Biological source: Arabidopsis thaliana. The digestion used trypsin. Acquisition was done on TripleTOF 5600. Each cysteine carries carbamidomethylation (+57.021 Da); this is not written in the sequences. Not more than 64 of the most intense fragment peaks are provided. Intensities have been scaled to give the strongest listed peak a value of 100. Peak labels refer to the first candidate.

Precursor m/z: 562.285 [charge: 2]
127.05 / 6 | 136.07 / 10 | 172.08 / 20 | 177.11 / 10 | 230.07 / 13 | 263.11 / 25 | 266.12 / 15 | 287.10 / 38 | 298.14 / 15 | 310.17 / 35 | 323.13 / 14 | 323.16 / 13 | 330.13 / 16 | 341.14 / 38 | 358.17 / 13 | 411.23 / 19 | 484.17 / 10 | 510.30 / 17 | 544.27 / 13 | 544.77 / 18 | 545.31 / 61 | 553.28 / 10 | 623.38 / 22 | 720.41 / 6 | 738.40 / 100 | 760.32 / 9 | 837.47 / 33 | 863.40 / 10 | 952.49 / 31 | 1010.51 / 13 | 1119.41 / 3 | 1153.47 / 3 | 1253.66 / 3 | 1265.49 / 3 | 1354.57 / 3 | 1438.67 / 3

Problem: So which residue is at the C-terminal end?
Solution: Lysine, i.e. K.

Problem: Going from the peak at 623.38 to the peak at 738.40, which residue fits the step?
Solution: Between the peaks lies a gap of 115.02, matching aspartate (D), for which the residue mass is 115.03.

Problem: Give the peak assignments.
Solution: y6 738.40, b3 287.10, y2 310.17, y7 837.47, y8 952.49, y5 623.38, y4 510.30, internal DVD 330.13, internal ND 230.07, Imm-Y 136.07, b5-NH3 484.17, prec-H2O++ 553.28

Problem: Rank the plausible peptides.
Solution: GNDVDLSIYK
Est. probability: 99%

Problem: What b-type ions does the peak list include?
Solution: b3.

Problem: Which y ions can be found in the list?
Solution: y2, y4, y5, y6, y7 and y8.

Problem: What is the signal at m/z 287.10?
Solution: You are looking at b3 at m/z 287.10, which corresponds to the first 3 residues (GND), charge 1+.

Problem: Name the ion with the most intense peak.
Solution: The annotation at m/z 738.40 is y6, which stands for the last 6 residues (DLSIYK), charge 1+.